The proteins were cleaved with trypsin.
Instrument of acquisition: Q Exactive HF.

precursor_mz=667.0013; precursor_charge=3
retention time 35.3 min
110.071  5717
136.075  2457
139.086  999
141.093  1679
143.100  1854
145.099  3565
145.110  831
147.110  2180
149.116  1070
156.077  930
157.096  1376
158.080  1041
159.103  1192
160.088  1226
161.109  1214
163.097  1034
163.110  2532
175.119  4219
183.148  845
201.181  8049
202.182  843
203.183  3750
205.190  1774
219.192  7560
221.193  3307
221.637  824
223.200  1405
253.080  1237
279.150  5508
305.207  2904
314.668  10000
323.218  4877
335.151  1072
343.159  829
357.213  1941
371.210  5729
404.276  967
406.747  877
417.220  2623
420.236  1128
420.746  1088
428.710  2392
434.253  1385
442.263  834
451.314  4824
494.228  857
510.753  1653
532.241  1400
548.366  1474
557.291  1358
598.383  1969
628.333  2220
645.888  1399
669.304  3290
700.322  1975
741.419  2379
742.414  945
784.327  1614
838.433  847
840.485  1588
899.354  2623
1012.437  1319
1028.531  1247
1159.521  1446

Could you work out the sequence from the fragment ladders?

Charge 3+ and m/z 667.0013 put the neutral mass of the precursor at 1997.982 Da.

For the y series, read from the C-terminus and start from water plus a proton (19.018):
y1 175.119: +156.101 = R
y3 417.220: +242.101 = maybe N + Q; order not shown
y4 532.241: +115.021 = D
y5 669.304: +137.063 = H
y6 784.327: +115.023 = tentatively D
y7 899.354: +115.027 = D
y8 1012.437: +113.083 = L/I
y9 1159.521: +147.084 = F
The gap from the last y ion to the whole peptide (MH+) is 839.47, which corresponds to a gap that this step does not resolve

b series (read from the N-terminus; start 1.007, a proton):
b1 442.263: +441.256 = H with the terminal +304.21
b2 557.291: +115.028 = D
b3 628.333: +71.042 = A
b4 741.419: +113.086 = L/I
b5 840.485: +99.066 = V

Reading, N- to C-terminus: [iTRAQ8plex]-HDALVFLD(115.023 Da)HD(242.101 Da)R (unresolved stretches are given as masses). I and L are not distinguished.

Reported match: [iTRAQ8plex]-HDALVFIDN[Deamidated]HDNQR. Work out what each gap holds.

Gap 115.023 -> N[Deamidated] (115.027)
Gap 242.101 -> NQ (242.102)
The whole peptide comes to 1997.986 Da, against 1997.982 measured.

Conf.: firm, 99%
Peak annotations: 110.07 is imm(H) | 175.12 is y1 | 221.64 is b1(2+) | 279.15 is b2(2+) | 314.67 is b3(2+) | 335.15 is y5(2+) | 371.21 is b4(2+) | 417.22 is y3 | 420.75 is b5(2+) | 442.26 is b1 | 532.24 is y4 | 557.29 is b2 | 628.33 is b3 | 669.30 is y5 | 741.42 is b4 | 784.33 is y6 | 840.49 is b5 | 899.35 is y7 | 1012.44 is y8 | 1159.52 is y9